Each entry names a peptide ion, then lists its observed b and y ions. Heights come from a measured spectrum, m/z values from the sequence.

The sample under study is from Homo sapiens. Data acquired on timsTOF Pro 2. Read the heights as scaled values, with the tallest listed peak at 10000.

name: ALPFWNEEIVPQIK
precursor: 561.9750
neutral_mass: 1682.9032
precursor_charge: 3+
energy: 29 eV
#m/z (Th) | abundance | label
260.197 | 4177 | y2
388.255 | 6963 | y3
485.308 | 7471 | y4
584.377 | 3418 | y5
697.461 | 10000 | y6
729.372 | 4177 | b6
750.398 | 5698 | y12^2+
826.503 | 3545 | y7
955.546 | 1266 | y8
987.457 | 3291 | b8
1069.589 | 1266 | y9
1255.668 | 1393 | y10

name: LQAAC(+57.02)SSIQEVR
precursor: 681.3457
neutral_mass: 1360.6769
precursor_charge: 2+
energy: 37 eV
#m/z (Th) | abundance | label
242.150 | 8696 | b2
313.187 | 6377 | b3
384.224 | 5220 | b4
403.230 | 3623 | y3
531.289 | 10000 | y4
644.373 | 7534 | y5
731.405 | 2898 | y6
818.437 | 5796 | y7
978.467 | 3333 | y8
1049.504 | 1594 | y9
1120.542 | 3044 | y10
1248.600 | 9565 | y11

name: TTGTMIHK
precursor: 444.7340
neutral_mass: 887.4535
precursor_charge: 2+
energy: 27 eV
#m/z (Th) | abundance | label
284.172 | 1235 | y2
397.256 | 1235 | y3
528.296 | 3828 | y4
629.344 | 4197 | y5
686.365 | 10000 | y6
787.413 | 1482 | y7

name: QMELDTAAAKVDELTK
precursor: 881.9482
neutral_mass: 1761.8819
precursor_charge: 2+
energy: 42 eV
#m/z (Th) | abundance | label
389.149 | 9106 | b3
490.287 | 1791 | y4
502.233 | 7314 | b4
605.314 | 3879 | y5
617.260 | 6719 | b5
704.383 | 5225 | y6
832.477 | 10000 | y7
860.382 | 4031 | b8
903.515 | 7314 | y8
931.419 | 1791 | b9
974.552 | 6118 | y9
1045.589 | 8955 | y10
1146.636 | 5371 | y11
1261.663 | 3582 | y12
1273.609 | 3284 | b12
1374.747 | 3284 | y13
1402.652 | 4329 | b13
1503.790 | 3730 | y14

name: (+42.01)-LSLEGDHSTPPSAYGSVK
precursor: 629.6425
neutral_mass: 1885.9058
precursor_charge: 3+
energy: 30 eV
#m/z (Th) | abundance | label
390.235 | 2233 | y4
453.240 | 5806 | y9^2+
503.764 | 10000 | y10^2+
553.298 | 5356 | y5
588.780 | 893 | b11^2+
615.809 | 4375 | y12^2+
624.335 | 1071 | y6
701.833 | 1875 | y14^2+
711.367 | 2411 | y7
766.355 | 2322 | y15^2+
808.420 | 1875 | y8
822.897 | 2053 | y16^2+
881.400 | 1786 | b8
905.473 | 6069 | y9
982.448 | 2142 | b9
1006.520 | 3303 | y10
1093.552 | 893 | y11

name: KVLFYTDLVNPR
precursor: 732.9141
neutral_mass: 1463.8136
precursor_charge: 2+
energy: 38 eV
#m/z (Th) | abundance | label
341.255 | 992 | b3
386.215 | 3801 | y3
485.283 | 909 | y4
488.323 | 826 | b4
598.367 | 6196 | y5
651.386 | 2231 | b5
713.394 | 1818 | y6
814.442 | 5869 | y7
977.505 | 10000 | y8
980.545 | 2976 | b8
1079.614 | 1074 | b9
1124.573 | 5454 | y9
1237.658 | 6777 | y10
1336.726 | 3472 | y11

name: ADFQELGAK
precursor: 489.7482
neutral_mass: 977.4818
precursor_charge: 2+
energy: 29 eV
#m/z (Th) | abundance | label
218.150 | 3457 | y2
275.171 | 2059 | y3
388.255 | 6543 | y4
462.198 | 2869 | b4
517.298 | 6030 | y5
645.357 | 10000 | y6
704.325 | 4119 | b6
792.425 | 1838 | y7
907.452 | 1838 | y8

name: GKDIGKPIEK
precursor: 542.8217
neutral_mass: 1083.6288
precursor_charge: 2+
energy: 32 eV
#m/z (Th) | abundance | label
276.155 | 2371 | y2
301.151 | 3711 | b3
389.239 | 1993 | y3
414.235 | 1787 | b4
471.256 | 1272 | b5
486.292 | 10000 | y4
599.351 | 2130 | b6
614.387 | 447 | y5
671.409 | 2852 | y6
696.404 | 790 | b7
784.493 | 344 | y7
809.488 | 2234 | b8
899.520 | 1787 | y8
938.531 | 1719 | b9

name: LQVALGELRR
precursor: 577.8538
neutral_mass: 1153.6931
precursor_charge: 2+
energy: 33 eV
#m/z (Th) | abundance | label
242.150 | 1586 | b2
341.218 | 5488 | b3
412.255 | 5610 | b4
444.304 | 5488 | y3
525.340 | 2927 | b5
630.368 | 7925 | y5
743.452 | 7075 | y6
814.489 | 7197 | y7
913.558 | 10000 | y8
980.589 | 6709 | b9

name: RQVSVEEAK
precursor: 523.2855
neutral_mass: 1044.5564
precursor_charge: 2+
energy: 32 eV
#m/z (Th) | abundance | label
218.150 | 5659 | y2
285.167 | 4502 | b2
347.193 | 1235 | y3
384.235 | 1674 | b3
471.267 | 8926 | b4
476.235 | 1235 | y4
570.336 | 9165 | b5
575.304 | 438 | y5
662.336 | 1633 | y6
699.378 | 10000 | b6
761.404 | 1315 | y7
828.421 | 4583 | b7
899.458 | 2072 | b8